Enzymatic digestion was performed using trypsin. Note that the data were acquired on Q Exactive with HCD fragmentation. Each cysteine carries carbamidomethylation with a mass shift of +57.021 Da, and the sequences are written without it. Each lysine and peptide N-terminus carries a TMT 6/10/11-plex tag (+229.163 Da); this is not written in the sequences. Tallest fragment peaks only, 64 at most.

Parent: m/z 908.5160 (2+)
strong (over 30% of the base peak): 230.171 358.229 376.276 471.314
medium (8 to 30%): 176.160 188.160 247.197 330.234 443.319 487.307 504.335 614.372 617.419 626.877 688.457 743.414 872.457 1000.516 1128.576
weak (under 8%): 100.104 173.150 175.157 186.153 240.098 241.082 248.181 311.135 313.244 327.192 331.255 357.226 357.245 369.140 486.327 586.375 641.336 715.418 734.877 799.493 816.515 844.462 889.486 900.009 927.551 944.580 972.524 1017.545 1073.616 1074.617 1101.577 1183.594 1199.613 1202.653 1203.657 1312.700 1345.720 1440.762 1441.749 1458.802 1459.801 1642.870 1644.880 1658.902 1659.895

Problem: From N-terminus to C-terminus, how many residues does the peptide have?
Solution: 11 residues long.

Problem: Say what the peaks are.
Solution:
- 376.276: y1+
- 504.335: y2+
- 617.419: y3+
- 688.457: y4+
- 816.515: y5+
- 944.580: y6+
- 1073.616: y7+
- 1202.653: y8+
- 1345.720: y9+
- 1458.802: y10+
- 358.229: b1+
- 471.314: b2+
- 614.372: b3+
- 743.414: b4+
- 872.457: b5+
- 1000.516: b6+
- 1128.576: b7+
- 1199.613: b8+
- 1312.700: b9+
- 1440.762: b10+
- 486.327: y2-H2O+
- 487.307: y2-NH3+
- 799.493: y5-NH3+
- 927.551: y6-NH3+
- 330.234: a1+
- 443.319: a2+
- 586.375: a3+
- 715.418: a4+
- 844.462: a5+
- 972.524: a6+
- 900.009: parent-NH3++
- 230.171: intact tag
- 1074.617: y7+ M+1
- 1203.657: y8+ M+1
- 1459.801: y10+ M+1

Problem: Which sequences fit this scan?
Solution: {"QLE[Methyl]EEQQALQK": "probable"}

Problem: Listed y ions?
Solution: y1, y2, y3, y4, y5, y6, y7, y8, y9 and y10.